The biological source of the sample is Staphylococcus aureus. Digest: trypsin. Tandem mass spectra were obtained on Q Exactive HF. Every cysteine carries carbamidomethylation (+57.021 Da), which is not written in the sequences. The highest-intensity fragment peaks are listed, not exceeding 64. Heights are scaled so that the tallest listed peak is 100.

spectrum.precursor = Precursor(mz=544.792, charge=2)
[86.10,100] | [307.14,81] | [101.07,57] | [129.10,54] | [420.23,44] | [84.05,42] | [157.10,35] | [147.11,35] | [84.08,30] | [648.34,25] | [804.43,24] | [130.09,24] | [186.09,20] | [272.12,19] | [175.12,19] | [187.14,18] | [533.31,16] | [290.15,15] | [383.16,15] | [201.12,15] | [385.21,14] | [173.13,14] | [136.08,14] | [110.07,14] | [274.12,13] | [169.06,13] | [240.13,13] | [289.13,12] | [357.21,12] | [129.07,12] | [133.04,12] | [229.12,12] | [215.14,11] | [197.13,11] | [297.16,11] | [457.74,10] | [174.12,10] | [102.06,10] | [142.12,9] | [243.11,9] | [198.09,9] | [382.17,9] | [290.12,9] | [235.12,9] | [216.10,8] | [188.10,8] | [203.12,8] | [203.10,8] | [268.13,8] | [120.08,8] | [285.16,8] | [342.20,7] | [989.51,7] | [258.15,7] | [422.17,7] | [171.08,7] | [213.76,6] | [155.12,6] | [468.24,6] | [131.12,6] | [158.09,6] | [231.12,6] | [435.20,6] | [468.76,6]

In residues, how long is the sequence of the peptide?
Its length is 10 residues.

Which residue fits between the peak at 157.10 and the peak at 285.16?
Observed 128.06, residue mass 128.06, matched to glutamine (Q).

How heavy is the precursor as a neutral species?
1087.569 Da; that is (m/z − 1.00728) times 2.

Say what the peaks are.
- immonium Q-NH3, 84.05
- immonium K-NH3, 84.08
- immonium L/I, 86.10
- immonium Q, 101.07
- a2, 129.10
- y1-NH3, 130.09
- immonium C(cam), 133.04
- y1, 147.11
- b2, 157.10
- internal GQ-CO, 158.09
- internal GQ, 186.09
- internal DI-CO, 201.12
- internal DI, 229.12
- internal GQG, 243.11
- b3-NH3, 268.13
- internal GVD, 272.12
- internal LC, 274.12
- b3, 285.16
- y2-H2O, 289.13
- y2-NH3, 290.12
- y2, 307.14
- internal DIL, 342.20
- internal GVDI, 385.21
- y3, 420.23
- y8-H2O++, 457.74
- y4, 533.31
- y5, 648.34
- y7, 804.43
- y9, 989.51

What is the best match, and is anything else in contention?
VGQGVDILCK
Confidence: 99%